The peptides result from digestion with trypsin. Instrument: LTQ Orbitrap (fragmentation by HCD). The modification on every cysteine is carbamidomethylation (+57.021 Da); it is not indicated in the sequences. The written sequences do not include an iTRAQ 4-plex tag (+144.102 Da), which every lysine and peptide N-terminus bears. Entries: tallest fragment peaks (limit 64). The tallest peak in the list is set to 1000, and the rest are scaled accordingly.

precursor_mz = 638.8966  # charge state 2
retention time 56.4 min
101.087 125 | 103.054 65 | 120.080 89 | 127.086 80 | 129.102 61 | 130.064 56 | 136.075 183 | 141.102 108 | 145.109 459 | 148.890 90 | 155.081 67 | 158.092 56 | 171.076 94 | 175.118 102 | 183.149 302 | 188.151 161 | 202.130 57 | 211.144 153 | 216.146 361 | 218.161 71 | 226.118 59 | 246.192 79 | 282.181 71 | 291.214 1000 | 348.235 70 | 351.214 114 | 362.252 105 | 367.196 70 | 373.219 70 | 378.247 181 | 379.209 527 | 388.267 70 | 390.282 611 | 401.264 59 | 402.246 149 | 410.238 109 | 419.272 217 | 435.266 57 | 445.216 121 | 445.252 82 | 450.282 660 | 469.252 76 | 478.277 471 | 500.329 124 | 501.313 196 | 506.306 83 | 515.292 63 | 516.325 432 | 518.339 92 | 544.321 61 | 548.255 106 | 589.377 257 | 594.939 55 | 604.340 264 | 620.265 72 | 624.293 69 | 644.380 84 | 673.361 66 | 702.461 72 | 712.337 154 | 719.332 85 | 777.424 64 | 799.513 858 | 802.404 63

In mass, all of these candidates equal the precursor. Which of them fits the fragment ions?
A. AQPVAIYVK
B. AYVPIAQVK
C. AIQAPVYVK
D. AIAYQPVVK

B.

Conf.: 0.99
Labelled peaks: 136.075: Imm-Y; 145.109: whole tag; 183.149: PI-28 internal; 188.151: a(1); 211.144: PI internal; 216.146: b(1); 282.181: PIA internal; 291.214: y(1); 351.214: a(2); 379.209: b(2); 390.282: y(2); 410.238: PIAQ internal; 450.282: a(3); 478.277: b(3); 500.329: y(3)-18; 501.313: y(3)-17; 518.339: y(3); 589.377: y(4); 702.461: y(5); 799.513: y(6)